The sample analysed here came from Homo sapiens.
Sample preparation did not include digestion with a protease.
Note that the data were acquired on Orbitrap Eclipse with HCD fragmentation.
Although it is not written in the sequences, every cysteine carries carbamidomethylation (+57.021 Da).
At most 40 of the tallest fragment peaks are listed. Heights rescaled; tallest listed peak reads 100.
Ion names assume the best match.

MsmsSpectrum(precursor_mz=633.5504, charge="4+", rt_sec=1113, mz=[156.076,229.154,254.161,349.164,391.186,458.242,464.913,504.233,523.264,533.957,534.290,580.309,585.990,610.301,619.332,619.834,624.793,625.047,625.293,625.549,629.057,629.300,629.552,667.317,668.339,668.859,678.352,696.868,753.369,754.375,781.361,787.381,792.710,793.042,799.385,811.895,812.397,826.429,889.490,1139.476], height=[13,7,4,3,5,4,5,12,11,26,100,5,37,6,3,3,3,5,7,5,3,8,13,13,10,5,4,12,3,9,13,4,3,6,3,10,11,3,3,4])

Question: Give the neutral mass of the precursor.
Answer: Computed: 2530.172 Da. Method: (m/z − 1.00728) × 4.

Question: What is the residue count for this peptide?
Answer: 24 residues.

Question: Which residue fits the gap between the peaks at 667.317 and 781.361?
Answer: The gap is 114.044, which matches asparagine (N), residue mass 114.043.

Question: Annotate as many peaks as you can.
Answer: 156.076 y1, 254.161 b2, 349.164 internal-PGGH, 391.186 b8^2+, 464.913 y13^3+, 504.233 y5, 523.264 b5, 610.301 b6, 619.834 y11^2+, 629.057 precursor-H2O^4+, 629.300 precursor-NH3^4+, 629.552 precursor-NH3^4+ isotope, 667.317 b7, 696.868 y13^2+, 753.369 a8, 754.375 y14^2+, 781.361 b8, 792.710 b23^3+, 793.042 b23^3+ isotope, 811.895 y15^2+, 812.397 y15^2+ isotope, 826.429 y8, 1139.476 b11

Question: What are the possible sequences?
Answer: {"RPPGDSGNQDDGPQQRPPKPGGHH": "near certain"}

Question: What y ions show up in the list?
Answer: y1, y5, y8, y11, y13, y14 and y15.

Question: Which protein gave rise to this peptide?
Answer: Proline-rich protein 4 (PRR4, Q16378), residues 57 to 80.

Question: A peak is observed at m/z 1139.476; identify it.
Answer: Peak m/z 1139.476 -> b11: the first 11 residues (RPPGDSGNQDD), charge 1+.